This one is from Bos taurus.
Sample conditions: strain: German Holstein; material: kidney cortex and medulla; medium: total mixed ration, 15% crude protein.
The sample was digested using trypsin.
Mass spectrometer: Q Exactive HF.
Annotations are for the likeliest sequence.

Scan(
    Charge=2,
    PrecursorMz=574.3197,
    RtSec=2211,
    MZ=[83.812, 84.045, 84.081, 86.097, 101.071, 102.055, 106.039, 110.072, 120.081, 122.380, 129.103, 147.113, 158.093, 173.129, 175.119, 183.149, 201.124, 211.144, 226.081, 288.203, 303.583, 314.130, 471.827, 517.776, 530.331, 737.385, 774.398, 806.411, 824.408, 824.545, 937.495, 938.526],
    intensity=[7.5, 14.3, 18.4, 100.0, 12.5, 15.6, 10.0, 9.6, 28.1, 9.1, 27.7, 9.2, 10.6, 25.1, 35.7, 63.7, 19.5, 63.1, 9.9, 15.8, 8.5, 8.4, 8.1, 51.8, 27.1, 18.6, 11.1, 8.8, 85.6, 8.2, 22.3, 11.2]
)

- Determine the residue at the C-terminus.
  Arginine [R].

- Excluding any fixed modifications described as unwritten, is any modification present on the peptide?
  The answer is no.

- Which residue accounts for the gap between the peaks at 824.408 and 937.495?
  Taking the difference yields 113.087, in agreement with leucine or isoleucine (L/I), residue mass 113.084.

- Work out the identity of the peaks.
  - 175.119: y1 +R
- 288.203: y2 +L
- 737.385: y7
- 824.408: y8 +S
- 937.495: y9 +I
- 517.776: y10^2+ +P
- 211.144: b2 +LP
- 158.093: y1-NH3
- 183.149: a2
- 173.129: int IS-CO
- 201.124: int IS
- 86.097: immonium L/I

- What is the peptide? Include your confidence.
  #1 LPISSSTSSLR (0.99)